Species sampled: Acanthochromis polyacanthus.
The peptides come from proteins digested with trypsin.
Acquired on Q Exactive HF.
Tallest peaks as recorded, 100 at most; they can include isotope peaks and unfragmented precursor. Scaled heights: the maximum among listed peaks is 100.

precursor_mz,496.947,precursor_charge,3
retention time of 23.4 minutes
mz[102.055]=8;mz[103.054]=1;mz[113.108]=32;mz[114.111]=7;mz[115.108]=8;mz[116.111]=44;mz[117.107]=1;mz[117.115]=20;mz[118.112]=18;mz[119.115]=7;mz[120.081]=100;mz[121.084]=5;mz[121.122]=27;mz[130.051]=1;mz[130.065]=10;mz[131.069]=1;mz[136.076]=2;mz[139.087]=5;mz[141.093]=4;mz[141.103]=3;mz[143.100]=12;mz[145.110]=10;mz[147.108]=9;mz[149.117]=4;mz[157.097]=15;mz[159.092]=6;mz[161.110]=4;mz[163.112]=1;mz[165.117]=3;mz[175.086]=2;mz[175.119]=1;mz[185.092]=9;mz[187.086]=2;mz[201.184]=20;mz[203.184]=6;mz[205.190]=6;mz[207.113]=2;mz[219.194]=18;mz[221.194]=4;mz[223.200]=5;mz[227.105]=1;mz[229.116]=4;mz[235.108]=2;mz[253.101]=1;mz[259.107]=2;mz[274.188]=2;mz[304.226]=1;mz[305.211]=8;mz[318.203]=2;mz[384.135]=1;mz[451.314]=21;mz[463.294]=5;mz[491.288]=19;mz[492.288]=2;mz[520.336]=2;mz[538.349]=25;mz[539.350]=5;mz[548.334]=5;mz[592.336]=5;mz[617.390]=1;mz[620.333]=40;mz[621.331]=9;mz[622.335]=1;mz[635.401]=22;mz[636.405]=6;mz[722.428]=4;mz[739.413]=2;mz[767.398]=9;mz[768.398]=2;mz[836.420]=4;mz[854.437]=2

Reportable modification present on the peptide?
Modified: yes (an iTRAQ 8-plex tag on the N-terminus and an iTRAQ 8-plex tag on K7).

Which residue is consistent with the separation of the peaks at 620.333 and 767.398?
The separation is 147.065, consistent with phenylalanine (F) at residue mass 147.068.

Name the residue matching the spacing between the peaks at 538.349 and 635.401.
Gap: 97.052 | Match: proline (P) | Residue mass: 97.053

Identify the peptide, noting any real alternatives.
- (itraq8)-WEFSPSK(itraq8), probability 0.99

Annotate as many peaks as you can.
Imm-E = 102.055 | reporter = 113.108 | reporter = 114.111 | reporter = 115.108 | reporter = 116.111 | reporter = 117.107 | reporter = 117.115 | reporter = 118.112 | reporter = 119.115 | reporter = 121.122 | int SP-CO = 157.097 | Imm-W = 159.092 | int SP = 185.092 | int FS-CO = 207.113 | int FS = 235.108 | tag ion = 305.211 | y(3)++ = 318.203 | y(1) = 451.314 | a(1) = 463.294 | b(1) = 491.288 | b(1) 13C = 492.288 | y(2)-H2O = 520.336 | y(2) = 538.349 | y(2) 13C = 539.350 | a(2) = 592.336 | y(3)-H2O = 617.390 | b(2) = 620.333 | b(2) 13C = 621.331 | b(2) 13C2 = 622.335 | y(3) = 635.401 | y(3) 13C = 636.405 | y(4) = 722.428 | a(3) = 739.413 | b(3) = 767.398 | b(3) 13C = 768.398 | b(4)-H2O = 836.420 | b(4) = 854.437

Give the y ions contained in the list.
y1, y2, y3 and y4.

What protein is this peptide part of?
H(+)-transporting two-sector ATPase (A0A3Q1EBH5), residues 133 to 139.